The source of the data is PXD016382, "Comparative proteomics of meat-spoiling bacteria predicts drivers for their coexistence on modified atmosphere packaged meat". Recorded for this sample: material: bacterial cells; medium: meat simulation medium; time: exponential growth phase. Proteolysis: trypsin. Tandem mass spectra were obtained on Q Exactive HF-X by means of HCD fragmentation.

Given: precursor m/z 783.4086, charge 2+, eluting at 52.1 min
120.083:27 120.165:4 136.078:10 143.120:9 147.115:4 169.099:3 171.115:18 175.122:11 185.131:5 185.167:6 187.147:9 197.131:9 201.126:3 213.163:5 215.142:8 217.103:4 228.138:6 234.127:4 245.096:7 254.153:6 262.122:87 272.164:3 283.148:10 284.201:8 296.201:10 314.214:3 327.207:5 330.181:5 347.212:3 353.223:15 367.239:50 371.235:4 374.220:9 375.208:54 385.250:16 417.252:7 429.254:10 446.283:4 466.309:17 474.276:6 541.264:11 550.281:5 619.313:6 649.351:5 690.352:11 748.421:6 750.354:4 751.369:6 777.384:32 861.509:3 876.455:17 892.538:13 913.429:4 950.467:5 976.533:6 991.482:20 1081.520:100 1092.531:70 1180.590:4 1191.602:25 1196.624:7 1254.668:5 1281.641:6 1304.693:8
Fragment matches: 175.12: y1, 417.25: y3, 619.31: y5, 777.38: y7, 991.48: y9, 1092.53: y10, 1191.60: y11, 1304.69: y12, 262.12: b2, 375.21: b3, 474.28: b4, 690.35: b6, 876.46: b8, 245.10: b2-NH3, 234.13: a2, 347.21: a3, 446.28: a4, 185.17: int LV-CO, 201.13: int VT, 213.16: int LV, 228.14: int NL, 296.20: int LVT-H2O, 314.21: int LVT, 327.21: int NLV, 120.08: immonium F
Shortlist: {"FNLVTDVSASDIER": "confident, 99%"}
Calculated monoisotopic mass: 1564.7733 Da | Bonds covered: 10 of 13 | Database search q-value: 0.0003